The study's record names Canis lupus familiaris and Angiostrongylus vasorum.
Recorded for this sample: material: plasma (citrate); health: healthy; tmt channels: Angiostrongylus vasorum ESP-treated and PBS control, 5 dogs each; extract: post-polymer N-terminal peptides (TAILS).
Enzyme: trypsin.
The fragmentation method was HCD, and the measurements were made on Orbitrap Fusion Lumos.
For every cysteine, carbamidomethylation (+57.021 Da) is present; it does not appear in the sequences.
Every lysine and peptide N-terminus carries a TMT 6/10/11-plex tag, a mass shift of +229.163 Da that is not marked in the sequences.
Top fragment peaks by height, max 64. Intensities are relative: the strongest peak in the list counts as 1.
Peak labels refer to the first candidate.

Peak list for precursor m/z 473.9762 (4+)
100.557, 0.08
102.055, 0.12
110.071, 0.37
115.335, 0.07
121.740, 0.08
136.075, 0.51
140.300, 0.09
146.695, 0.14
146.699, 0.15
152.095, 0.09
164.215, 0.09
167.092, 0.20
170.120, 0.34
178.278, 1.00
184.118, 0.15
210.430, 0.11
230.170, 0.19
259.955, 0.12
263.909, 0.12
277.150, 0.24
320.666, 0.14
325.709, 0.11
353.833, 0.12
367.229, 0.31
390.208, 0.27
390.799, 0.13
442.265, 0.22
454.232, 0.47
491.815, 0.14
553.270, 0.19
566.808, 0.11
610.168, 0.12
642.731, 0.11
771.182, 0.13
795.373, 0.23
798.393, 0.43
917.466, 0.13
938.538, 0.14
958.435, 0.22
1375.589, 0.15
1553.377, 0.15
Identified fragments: 152.095 y2^2; 390.208 y3; 553.270 y4; 795.373 y6; 958.435 y7; 367.229 b1; 184.118 b1^2; 277.150 b3^2; 320.666 b4^2; 798.393 b6; 102.055 E immonium; 110.071 H immonium; 136.075 Y immonium; 230.170 intact tag
Suggested sequence: HEGSTGHYNQYSQR (99%)
Modified residues: only the fixed ones
Molecular formula: C77[13C]4H118N25[15N]O27
Mass error: -0.4 ppm
Backbone bonds with an ion: 9 of 13
Residues the ladder does not order: E2-G3, T5-G6, N9-Q10, Q13-R14